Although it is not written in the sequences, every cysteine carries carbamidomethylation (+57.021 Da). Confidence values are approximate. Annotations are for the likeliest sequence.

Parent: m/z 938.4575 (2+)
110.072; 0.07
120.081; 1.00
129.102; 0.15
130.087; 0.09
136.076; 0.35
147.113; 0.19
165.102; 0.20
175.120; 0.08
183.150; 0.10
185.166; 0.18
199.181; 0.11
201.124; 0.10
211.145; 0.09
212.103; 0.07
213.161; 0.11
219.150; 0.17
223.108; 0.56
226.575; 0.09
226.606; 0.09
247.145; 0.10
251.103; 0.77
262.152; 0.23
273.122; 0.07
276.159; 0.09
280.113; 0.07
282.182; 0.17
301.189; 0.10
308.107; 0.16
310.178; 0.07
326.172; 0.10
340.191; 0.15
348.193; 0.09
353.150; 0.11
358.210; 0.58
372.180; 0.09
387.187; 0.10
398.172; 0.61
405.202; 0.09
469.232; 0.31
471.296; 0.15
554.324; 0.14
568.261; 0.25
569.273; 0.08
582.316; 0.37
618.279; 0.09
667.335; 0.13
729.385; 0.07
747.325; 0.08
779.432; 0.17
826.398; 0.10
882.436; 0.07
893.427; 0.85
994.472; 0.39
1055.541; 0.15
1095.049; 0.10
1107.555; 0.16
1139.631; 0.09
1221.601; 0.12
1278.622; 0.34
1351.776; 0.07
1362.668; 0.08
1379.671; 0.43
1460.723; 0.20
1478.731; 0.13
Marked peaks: 147.113 y1 | 276.159 y2 | 405.202 y3 | 568.261 y4 | 667.335 y5 | 893.427 y7 | 994.472 y8 | 1107.555 y9 | 1221.601 y10 | 1278.622 y11 | 1379.671 y12 | 1478.731 y13 | 251.103 b2 | 398.172 b3 | 882.436 b8 | 129.102 y1-H2O | 130.087 y1-NH3 | 387.187 y3-H2O | 1460.723 y13-H2O | 223.108 a2 | 201.124 VT internal | 219.150 FV-CO internal | 247.145 FV internal | 273.122 TGN internal | 326.172 PEV internal | 348.193 FVT internal | 618.279 PEVYE internal | 747.325 PEVYEE internal | 120.081 imm. F | 136.076 imm. Y
Likeliest peptide: SYFVTGNLTPEVYEEK
Confidence in the match: 0.99
PTMs: none | Mass error: +3.5 ppm | Explained intensity: 62% | Bonds covered: 13 of 15 | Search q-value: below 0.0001 | Precursor neutral mass: 1874.900 Da

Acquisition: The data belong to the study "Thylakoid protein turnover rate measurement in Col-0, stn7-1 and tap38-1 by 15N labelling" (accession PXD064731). The sample under study is from Arabidopsis thaliana. Conditions of this sample: strain: Col-0; genotype: wild type; treatment: 15N metabolic labelling. Peptides were generated by digestion with trypsin. Instrument used: Orbitrap Exploris 240. Fragmentation used: HCD.